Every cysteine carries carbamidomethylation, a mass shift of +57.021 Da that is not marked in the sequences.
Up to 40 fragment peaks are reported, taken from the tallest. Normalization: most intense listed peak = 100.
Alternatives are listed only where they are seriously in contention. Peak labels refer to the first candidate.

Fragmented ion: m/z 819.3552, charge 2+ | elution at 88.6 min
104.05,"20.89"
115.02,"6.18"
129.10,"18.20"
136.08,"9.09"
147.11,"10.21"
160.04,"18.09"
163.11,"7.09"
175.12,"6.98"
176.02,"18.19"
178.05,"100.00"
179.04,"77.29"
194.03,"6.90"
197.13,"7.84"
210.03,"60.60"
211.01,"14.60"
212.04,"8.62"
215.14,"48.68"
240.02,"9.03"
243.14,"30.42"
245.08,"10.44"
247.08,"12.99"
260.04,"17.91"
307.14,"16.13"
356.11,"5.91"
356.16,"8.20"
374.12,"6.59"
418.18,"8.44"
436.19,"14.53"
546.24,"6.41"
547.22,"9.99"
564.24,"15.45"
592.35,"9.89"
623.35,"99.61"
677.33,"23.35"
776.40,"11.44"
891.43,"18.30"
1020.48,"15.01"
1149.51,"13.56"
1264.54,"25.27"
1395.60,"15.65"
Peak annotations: 104.05 [imm. M], 129.10 [y1-H2O], 147.11 [y1], 215.14 [a2], 243.14 [b2], 307.14 [y2], 356.11 [int DEE-H2O], 356.16 [b3-H2O], 374.12 [int DEE], 418.18 [y3-H2O], 436.19 [y3], 546.24 [y4-H2O], 547.22 [y4-NH3], 564.24 [y4], 677.33 [y5], 776.40 [y6], 891.43 [y7], 1020.48 [y8], 1149.51 [y9], 1264.54 [y10], 1395.60 [y11]
Rank 1: ELMDEEDVLQECK
Posterior probability: 0.99
PTMs: only the fixed ones | Theoretical neutral mass: 1636.6960 Da | Precursor error: -0.1 ppm | Bonds covered: 11 of 12 | From protein: Serine/threonine-protein phosphatase 6 regulatory subunit 3 (PPP6R3, Q5H9R7) | Neutral mass: 1636.696 Da

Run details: Taxon: Homo sapiens. The sample: strain: Huh7.5; material: hepatoma cells; treatment: transfected with eYFP-ATZ; extract: GFP-Trap pull-down of eYFP-ATZ. The proteins underwent trypsin digestion. Fragmented by HCD.